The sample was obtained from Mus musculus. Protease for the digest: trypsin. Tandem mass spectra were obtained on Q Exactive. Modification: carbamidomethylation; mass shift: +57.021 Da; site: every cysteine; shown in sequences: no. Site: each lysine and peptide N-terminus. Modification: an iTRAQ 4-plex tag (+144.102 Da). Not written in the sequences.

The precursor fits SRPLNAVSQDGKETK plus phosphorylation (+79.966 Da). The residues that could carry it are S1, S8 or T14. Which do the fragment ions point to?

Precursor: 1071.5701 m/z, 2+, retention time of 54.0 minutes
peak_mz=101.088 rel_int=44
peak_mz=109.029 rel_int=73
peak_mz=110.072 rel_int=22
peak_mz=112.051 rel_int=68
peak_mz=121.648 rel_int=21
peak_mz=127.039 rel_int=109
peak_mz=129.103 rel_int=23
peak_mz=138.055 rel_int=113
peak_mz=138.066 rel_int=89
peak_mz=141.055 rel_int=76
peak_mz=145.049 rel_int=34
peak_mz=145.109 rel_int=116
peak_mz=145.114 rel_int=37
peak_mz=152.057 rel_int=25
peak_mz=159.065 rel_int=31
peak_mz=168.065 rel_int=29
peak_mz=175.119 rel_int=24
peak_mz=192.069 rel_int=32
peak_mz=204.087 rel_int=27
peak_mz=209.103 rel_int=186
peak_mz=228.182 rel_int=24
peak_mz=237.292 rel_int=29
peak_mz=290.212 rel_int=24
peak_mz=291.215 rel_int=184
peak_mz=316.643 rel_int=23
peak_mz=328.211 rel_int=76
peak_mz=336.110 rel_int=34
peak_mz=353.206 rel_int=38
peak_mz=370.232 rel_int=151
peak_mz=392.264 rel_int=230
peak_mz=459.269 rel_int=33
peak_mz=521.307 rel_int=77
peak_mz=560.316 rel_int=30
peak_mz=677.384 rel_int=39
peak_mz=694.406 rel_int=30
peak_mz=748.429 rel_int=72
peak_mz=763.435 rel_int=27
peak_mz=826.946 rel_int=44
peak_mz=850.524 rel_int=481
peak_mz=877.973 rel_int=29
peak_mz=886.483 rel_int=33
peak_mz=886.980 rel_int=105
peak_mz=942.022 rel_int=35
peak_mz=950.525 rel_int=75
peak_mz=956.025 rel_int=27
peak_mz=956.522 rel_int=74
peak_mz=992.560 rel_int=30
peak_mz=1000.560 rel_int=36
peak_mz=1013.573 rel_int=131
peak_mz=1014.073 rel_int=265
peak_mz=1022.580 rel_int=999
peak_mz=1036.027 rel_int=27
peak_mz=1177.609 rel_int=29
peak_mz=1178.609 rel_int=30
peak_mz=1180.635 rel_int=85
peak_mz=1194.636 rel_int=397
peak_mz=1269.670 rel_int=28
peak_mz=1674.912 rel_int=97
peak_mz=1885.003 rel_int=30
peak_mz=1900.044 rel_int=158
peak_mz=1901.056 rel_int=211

S1 is the modified position, so the peptide reads S[Phospho]RPLNAVSQDGKETK. The evidence from y(8) at 1180.635 and y(13) at 1674.912 fits S1 and not S8. Localization to S1 is in line with y(2) at 392.264, y(5) at 850.524 and y(13) at 1674.912; localization to T14 is not.

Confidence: 99%
Peak annotations: 291.215 is y(1); 392.264 is y(2); 521.307 is y(3); 850.524 is y(5); 1180.635 is y(8); 1674.912 is y(13); 370.232 is b(2)-H3PO4; 694.406 is b(5)-H3PO4; 1194.636 is b(10)-H3PO4; 826.946 is b(13)-H3PO4 2+; 1022.580 is precursor-H3PO4 2+; 459.269 is int GKE; 560.316 is int GKET; 145.109 is intact tag